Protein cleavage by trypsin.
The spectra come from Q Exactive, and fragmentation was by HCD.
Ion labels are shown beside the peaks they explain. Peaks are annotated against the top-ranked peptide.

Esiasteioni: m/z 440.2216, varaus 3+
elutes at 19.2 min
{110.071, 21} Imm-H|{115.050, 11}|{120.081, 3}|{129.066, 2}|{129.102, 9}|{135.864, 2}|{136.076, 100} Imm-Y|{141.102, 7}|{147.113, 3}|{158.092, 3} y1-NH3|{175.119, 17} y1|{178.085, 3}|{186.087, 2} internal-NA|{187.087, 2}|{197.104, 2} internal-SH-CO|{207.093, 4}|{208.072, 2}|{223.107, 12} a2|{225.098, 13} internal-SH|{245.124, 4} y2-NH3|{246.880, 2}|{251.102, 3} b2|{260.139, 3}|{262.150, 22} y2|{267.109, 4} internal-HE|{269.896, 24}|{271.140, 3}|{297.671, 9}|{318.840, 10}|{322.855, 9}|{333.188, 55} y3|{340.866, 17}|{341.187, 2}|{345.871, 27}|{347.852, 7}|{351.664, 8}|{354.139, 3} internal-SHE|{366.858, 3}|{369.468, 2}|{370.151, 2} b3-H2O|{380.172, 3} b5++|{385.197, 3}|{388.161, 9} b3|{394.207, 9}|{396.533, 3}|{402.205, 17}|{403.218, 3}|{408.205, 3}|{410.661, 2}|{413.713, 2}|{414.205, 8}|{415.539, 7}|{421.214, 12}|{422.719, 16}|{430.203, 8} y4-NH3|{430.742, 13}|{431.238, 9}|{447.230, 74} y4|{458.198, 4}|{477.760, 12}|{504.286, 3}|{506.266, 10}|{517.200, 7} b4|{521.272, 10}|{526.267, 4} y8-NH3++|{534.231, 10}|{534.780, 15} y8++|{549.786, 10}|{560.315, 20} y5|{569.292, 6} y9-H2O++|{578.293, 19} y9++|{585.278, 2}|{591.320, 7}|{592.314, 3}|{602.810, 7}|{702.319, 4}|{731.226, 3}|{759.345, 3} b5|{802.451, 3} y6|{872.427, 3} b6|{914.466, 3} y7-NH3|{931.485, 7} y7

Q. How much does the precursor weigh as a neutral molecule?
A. In daltons, 1317.643, from (m/z − 1.00728) × 3.

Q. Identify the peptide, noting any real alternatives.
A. YSHEK[GG]LNASR (99%)

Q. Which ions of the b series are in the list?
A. b2, b3, b4, b5 and b6.